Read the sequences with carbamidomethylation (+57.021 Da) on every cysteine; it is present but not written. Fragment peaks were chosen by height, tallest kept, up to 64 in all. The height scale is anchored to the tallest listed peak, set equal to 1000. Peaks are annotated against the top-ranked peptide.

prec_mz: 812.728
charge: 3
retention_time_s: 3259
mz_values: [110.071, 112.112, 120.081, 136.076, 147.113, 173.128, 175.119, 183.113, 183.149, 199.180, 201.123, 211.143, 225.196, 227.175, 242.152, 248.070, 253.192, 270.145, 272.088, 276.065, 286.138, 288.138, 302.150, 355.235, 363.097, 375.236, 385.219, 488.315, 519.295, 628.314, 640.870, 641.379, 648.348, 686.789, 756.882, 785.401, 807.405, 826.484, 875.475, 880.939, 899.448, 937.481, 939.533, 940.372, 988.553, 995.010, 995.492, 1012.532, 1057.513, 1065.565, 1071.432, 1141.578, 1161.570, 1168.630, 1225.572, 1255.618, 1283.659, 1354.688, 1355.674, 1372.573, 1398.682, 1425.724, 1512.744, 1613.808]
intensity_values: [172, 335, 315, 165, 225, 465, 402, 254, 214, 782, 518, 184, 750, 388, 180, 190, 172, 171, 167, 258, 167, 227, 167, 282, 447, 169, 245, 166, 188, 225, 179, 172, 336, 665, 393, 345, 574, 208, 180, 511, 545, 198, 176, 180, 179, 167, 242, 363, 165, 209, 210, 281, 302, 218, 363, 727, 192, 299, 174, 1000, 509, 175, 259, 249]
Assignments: 110.071 (H immonium) | 120.081 (F immonium) | 173.128 (a2) | 175.119 (y1) | 183.113 (b2-H2O) | 201.123 (b2) | 248.070 (int(SC)) | 270.145 (b3-H2O) | 276.065 (int(CD)) | 363.097 (int(SCD)) | 375.236 (y3) | 488.315 (y4) | 628.314 (y10++) | 648.348 (y5) | 756.882 (y13++) | 785.401 (y6) | 807.405 (y14++) | 880.939 (y15++) | 899.448 (y7) | 937.481 (y16++) | 1012.532 (y8) | 1141.578 (y9) | 1255.618 (y10) | 1354.688 (y11) | 1425.724 (y12) | 1512.744 (y13) | 1613.808 (y14)
Peptide: LSSCDLFTSAVNELNHCLSLR
Match probability: 99%
Molecular formula: C102H166N30O35S2; Calculated mass: 2435.1573 Da; Share of listed intensity explained: 46%; Measured neutral mass: 2435.162 Da; Order not fixed by the main ion series: L1-S2, S3-D5, S19-L20

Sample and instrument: Sample origin: Bos taurus. Sample details: strain: Holstein; material: rumen epithelium. Proteins were subjected to digestion with trypsin. Recorded with HCD fragmentation (instrument: Q Exactive HF).